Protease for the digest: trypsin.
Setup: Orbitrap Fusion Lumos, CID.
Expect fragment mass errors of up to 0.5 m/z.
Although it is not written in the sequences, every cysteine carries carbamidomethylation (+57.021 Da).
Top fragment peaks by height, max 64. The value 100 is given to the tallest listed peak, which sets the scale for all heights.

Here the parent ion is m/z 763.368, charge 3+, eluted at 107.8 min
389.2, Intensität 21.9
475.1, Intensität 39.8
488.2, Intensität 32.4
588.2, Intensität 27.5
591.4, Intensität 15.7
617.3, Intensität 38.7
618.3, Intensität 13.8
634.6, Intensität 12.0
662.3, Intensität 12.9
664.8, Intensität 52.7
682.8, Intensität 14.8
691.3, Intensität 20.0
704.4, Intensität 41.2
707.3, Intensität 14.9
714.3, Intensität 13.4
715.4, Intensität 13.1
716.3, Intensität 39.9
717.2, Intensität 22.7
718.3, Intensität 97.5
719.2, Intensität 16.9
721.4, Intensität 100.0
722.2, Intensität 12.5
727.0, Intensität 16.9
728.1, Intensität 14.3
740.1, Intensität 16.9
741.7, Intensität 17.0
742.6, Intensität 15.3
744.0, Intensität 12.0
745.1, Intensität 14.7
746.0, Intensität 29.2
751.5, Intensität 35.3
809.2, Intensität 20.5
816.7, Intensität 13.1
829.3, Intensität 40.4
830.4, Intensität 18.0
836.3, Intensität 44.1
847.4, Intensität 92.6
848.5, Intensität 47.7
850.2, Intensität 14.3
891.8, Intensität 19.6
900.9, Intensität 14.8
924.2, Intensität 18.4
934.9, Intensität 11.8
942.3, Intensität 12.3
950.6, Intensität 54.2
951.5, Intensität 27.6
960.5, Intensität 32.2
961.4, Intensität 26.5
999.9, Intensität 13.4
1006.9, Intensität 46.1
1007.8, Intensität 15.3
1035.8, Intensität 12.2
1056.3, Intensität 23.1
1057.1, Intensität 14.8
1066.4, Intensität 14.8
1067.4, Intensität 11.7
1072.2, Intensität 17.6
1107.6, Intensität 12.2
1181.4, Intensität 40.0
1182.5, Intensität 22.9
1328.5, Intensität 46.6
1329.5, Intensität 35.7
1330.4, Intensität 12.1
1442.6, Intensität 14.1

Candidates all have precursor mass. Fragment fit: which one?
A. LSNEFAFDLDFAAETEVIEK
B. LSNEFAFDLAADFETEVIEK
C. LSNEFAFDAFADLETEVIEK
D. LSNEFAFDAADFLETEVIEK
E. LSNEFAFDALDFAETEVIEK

D fits best. Matches (b and y ions) = 11 for A, 11 for B, 13 for C, 16 for D and 11 for E.

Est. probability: 99%
Ions assigned:
* 389.2 = y3
* 488.2 = y4
* 591.4 = b11 2+ or b5
* 617.3 = y5
* 618.3 = y5 isotope
* 662.3 = b6
* 664.8 = b12 2+
* 682.8 = y12 2+
* 718.3 = y6
* 719.2 = y6 isotope
* 721.4 = b13 2+
* 809.2 = b7
* 836.3 = b15 2+
* 847.4 = y7
* 848.5 = y7 isotope
* 900.9 = b16 2+
* 950.6 = b17 2+
* 960.5 = y8
* 1006.9 = b18 2+
* 1066.4 = b10
* 1067.4 = b10 isotope
* 1107.6 = y9
* 1181.4 = b11
* 1182.5 = b11 isotope
* 1328.5 = b12
* 1329.5 = b12 isotope